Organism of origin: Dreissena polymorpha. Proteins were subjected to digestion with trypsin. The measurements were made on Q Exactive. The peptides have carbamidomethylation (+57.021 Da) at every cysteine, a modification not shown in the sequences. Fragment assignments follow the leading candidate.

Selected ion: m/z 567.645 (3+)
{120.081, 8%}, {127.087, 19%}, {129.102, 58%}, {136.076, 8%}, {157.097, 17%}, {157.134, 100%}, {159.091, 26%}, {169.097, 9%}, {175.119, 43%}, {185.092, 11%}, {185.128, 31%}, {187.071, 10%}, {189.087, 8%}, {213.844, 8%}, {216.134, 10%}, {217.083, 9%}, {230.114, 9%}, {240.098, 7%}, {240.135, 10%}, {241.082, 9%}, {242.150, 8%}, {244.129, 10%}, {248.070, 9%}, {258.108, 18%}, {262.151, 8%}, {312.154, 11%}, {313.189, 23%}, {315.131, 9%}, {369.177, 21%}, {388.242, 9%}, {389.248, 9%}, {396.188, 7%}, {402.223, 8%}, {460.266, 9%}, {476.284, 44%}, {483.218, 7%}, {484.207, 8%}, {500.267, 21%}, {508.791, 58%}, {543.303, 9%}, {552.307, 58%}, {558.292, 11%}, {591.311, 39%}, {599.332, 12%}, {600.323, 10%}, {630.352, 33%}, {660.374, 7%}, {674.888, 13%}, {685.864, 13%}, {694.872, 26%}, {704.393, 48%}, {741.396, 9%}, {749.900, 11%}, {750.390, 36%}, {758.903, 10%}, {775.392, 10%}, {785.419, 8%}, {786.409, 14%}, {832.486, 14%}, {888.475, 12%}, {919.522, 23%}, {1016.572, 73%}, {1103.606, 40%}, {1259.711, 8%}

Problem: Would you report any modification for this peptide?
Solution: No.

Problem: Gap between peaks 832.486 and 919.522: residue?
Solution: With a residue mass of 87.032, serine (S) matches the gap of 87.036.

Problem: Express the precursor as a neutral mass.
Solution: Evaluating 3 × (m/z − 1.00728) gives 1699.913 Da.

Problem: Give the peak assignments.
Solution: 175.119: y1 +R, 389.248: y3 +LT, 476.284: y4 +S, 591.311: y5 +D, 704.393: y6 +L, 832.486: y7 +K, 919.522: y8 +S, 460.266: y8++, 1016.572: y9 +P, 508.791: y9++, 1103.606: y10 +S, 552.307: y10++, 630.352: y12++ +GV, 694.872: y13++ +E, 758.903: y14++ +Q, 185.128: b2 +AL, 313.189: b3 +Q, 543.303: y10-H2O++, 685.864: y13-H2O++, 749.900: y14-H2O++, 750.390: y14-NH3++, 157.134: a2, 129.102: internal-GV-CO, 157.097: internal-GV, 185.092: internal-SP, 187.071: internal-EG, 216.134: internal-SK, 230.114: internal-QE-CO, 240.098: internal-QE-H2O, 242.150: internal-LQ, 244.129: internal-GVS, 258.108: internal-QE, 315.131: internal-QEG

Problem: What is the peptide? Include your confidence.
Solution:
- ALQEGVSPSKLDSLTR (secure)

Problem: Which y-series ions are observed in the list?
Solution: y1, y3, y4, y5, y6, y7, y8, y9, y10, y12, y13 and y14.

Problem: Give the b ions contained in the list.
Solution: b2 and b3.

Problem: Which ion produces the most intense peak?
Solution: Identity of m/z 157.134: a2 - the first 2 residues (AL), charge 1+, minus CO.

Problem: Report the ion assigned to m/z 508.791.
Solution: That peak, m/z 508.791, is y9++: the last 9 residues (PSKLDSLTR), charge 2+.